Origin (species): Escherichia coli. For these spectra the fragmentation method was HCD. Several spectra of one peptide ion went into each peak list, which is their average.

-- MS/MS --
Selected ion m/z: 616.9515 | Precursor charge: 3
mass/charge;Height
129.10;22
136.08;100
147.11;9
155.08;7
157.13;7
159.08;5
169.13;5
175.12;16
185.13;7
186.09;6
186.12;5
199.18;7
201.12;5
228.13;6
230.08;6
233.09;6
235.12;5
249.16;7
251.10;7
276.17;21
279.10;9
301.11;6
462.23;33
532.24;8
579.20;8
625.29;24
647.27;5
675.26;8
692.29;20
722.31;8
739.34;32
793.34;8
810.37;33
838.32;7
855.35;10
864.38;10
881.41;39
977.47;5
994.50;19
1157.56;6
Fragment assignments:
ion	m/z
y1	175.12
y2	276.17
y4	462.23
y5	625.29
y6	739.34
y7	810.37
y8	881.41
y9	994.50
y10	1157.56
b2	279.10
b5	579.20
b6	692.29
b7	855.35
y6-NH3	722.31
y7-NH3	793.34
y8-NH3	864.38
y9-NH3	977.47
b6-NH3	675.26
b7-NH3	838.32
a2	251.10
int(LA-CO)	157.13
int(LA)	185.13
int(AN)	186.09
int(NI)	228.13
int(N[+0.9840]N)	230.08
int(AN[+0.9840]N)	301.11
immonium Y	136.08
Sequence: YDAN[+0.9840]NIYLAANYGETR
How sure: moderate
Alternative assignments: YDANN[+0.9840]IYLAANYGETR - very low
Protein match: Outer membrane porin F (ompF, P02931) | Protein positions: 242-257 | Organism: Escherichia coli